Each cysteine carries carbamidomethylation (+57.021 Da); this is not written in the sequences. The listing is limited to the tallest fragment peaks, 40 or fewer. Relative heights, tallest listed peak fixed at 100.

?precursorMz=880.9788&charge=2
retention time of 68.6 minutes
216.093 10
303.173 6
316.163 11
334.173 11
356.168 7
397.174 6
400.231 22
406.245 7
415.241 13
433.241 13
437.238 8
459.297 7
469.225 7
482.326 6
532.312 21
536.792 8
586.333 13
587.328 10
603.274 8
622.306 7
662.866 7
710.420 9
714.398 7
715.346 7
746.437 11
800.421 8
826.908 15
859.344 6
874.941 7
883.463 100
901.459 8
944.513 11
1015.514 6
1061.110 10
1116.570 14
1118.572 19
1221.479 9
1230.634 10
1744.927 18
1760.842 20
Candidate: VFSVVITNTVDSVPQR
Certainty: 99%
Peaks accounted for:
mz,ion
303.17,y2
400.23,y3
586.33,y5
800.42,y7
901.46,y8
1015.51,y9
1116.57,y10
714.40,y13 2+
334.17,b3
433.24,b4
532.31,b5
746.44,b7
883.46,y8-H2O
316.16,b3-H2O
415.24,b4-H2O
944.51,b9-NH3

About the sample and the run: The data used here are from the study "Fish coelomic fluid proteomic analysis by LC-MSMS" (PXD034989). The protein sample was treated with trypsin for digestion. Acquisition instrument: timsTOF Pro.